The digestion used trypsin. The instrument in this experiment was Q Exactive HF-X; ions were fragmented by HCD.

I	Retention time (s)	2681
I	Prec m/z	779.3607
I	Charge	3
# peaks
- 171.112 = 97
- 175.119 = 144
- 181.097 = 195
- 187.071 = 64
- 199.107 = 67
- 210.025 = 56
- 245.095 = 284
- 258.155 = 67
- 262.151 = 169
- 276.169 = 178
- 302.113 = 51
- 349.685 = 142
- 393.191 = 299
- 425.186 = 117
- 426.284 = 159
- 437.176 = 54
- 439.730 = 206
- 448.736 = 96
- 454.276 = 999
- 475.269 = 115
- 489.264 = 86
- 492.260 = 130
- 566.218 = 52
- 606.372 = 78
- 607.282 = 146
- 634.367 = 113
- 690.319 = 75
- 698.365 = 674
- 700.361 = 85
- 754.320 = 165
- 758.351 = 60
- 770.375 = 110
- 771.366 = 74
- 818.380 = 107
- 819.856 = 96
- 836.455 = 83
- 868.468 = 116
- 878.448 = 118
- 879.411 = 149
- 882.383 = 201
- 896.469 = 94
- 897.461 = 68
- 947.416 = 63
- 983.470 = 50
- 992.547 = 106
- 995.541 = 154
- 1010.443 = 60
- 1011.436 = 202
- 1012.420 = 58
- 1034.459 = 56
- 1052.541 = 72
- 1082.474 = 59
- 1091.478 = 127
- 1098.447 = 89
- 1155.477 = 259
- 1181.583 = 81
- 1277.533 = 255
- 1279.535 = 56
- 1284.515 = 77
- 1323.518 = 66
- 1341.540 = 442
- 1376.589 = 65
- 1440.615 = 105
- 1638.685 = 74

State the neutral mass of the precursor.
That works out to 2335.060 Da: (m/z − 1.00728) × 3.

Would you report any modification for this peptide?
Yes. Modification list: oxidation on M6 and oxidation on M16.

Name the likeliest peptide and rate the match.
RTPVPM(+15.99)PTVGEGSEQM(+15.99)DVMSR, probability 99%

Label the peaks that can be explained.
internal TP-CO 171.112, y1 175.119, internal TP-H2O 181.097, internal GE 187.071, internal TP 199.107, internal PM(+15.99) 245.095, b2 258.155, y2 262.151, b5²⁺ 276.169, b6²⁺ 349.685, y3 393.191, a4 426.284, b8-H2O²⁺ 439.730, b8²⁺ 448.736, b4 454.276, b9-H2O²⁺ 489.264, y4 492.260, y5 607.282, b6-CH4SO 634.367, y6-CH4SO 690.319, b6 698.365, y6 754.320, y7-CH4SO 818.380, y15²⁺ 819.856, a8 868.468, b8-H2O 878.448, y7 882.383, b8 896.469, b9 995.541, y9-CH4SO 1034.459, b10 1052.541, y10-CH4SO 1091.478, y9 1098.447, y10 1155.477, b11 1181.583, y12-CH4SO 1277.533, y11 1284.515, y12-H2O 1323.518, y12 1341.540, y13 1440.615

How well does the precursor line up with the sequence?
The calculated m/z comes out at 779.3608, for an error of -0.2 ppm.